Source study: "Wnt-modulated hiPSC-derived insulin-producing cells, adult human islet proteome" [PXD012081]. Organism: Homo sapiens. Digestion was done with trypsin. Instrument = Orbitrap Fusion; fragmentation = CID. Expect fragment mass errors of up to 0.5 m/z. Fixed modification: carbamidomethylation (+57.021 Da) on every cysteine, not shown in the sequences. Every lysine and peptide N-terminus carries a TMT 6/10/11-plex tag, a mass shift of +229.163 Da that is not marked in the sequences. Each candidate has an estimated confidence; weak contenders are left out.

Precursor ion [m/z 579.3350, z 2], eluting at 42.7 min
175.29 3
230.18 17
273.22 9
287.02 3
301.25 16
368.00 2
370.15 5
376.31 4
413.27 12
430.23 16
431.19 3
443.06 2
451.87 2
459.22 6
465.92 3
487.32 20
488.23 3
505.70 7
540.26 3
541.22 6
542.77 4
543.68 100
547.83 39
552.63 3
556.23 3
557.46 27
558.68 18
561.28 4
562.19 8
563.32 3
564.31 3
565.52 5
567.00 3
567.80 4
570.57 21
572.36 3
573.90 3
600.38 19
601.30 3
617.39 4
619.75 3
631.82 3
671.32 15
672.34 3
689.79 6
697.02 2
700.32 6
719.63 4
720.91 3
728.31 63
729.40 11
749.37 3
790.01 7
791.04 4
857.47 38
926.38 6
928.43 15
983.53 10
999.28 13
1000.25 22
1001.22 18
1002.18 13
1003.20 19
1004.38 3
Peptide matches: {"AWLQPTGR": "high"}
PTMs: only the fixed ones
Backbone bonds with an ion: 5 of 7
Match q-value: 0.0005
Peak identities: {"728.31": "b4+", "857.47": "y7+", "570.57": "prec-H2O++", "487.32": "b2+", "600.38": "b3+", "301.25": "b1+", "430.23": "y4+", "671.32": "y6+", "413.27": "y4-NH3+", "729.40": "b4+ isotope", "983.53": "b7+", "273.22": "a1+", "541.22": "y5-NH3+", "459.22": "a2+", "601.30": "b3+ isotope", "672.34": "y6+ isotope", "572.36": "a3+", "431.19": "y4+ isotope", "488.23": "b2+ isotope", "540.26": "y5-H2O+"}